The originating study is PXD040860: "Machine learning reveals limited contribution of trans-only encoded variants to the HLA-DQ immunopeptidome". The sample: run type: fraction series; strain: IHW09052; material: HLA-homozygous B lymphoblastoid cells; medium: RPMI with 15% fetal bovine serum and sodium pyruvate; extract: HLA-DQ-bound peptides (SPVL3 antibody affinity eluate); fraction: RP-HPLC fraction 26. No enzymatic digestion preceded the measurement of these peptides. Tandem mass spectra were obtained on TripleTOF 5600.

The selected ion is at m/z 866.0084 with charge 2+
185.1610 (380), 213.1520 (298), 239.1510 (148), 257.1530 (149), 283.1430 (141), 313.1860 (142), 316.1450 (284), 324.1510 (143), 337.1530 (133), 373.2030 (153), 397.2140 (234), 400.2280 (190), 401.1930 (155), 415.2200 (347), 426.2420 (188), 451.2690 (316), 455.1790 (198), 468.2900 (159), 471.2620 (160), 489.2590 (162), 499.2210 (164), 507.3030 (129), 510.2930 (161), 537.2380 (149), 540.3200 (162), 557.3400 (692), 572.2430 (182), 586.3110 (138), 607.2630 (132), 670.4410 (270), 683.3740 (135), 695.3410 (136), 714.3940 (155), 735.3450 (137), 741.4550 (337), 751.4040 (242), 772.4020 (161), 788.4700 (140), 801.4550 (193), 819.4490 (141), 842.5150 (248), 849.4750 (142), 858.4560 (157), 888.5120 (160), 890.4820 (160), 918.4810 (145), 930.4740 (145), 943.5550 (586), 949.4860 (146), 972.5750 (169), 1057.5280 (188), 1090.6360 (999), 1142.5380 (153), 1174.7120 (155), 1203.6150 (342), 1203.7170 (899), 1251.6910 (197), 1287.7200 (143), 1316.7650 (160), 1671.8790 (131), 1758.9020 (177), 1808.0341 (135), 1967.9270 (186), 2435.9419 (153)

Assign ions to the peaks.
y(5) at 557.3400, y(6) +L at 670.4410, y(7) +A at 741.4550, y(8) +T at 842.5150, y(9) +T at 943.5550, y(10) +F at 1090.6360, y(11) +L at 1203.7170, y(12) +I at 1316.7650, b(2) +VI at 213.1520, b(4) +SD at 415.2200, b(7) +ILF at 788.4700, b(11) at 1174.7120, y(5)-NH3 at 540.3200, y(14)-NH3++ at 751.4040, b(4)-H2O at 397.2140, b(5)-H2O at 510.2930, b(9)-H2O at 972.5750, a(2) at 185.1610, int. LPTR at 468.2900

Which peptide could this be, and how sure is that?
1. VISDILFTTALPTRIA - secure